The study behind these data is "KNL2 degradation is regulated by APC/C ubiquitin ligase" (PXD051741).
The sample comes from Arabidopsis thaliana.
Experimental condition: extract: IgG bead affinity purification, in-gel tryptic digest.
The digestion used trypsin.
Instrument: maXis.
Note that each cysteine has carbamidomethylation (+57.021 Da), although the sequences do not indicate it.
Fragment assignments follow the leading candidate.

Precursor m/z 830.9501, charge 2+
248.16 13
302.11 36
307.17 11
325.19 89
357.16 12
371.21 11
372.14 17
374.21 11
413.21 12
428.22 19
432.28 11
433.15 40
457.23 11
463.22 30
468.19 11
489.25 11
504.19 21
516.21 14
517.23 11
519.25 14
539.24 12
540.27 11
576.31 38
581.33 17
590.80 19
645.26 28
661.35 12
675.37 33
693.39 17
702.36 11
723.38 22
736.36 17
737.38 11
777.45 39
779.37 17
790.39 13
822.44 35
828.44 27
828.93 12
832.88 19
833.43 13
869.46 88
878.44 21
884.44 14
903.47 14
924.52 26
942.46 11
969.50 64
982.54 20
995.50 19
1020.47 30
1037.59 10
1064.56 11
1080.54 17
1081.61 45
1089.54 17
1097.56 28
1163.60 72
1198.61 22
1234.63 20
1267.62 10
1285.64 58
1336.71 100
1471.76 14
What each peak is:
ion	m/z
y2	248.16
y5	581.33
y7	777.45
y8	924.52
y9	1037.59
y12	1336.71
b3	325.19
b7	737.38
b8	884.44
b3-H2O	307.17
b5-H2O	519.25
parent-NH3 2+	822.44
int(DSLF)	463.22
Top candidate: PVQPDSLFPVFSVTK, 0.85
Modifications: none | Chemical formula: C79H121N17O22 | Share of listed intensity explained: 26% | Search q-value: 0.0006 | Neutral mass: 1659.886 Da | Order taken from the database: P1-Q3, P4-S6, P9-V10, F11-V13, T14-K15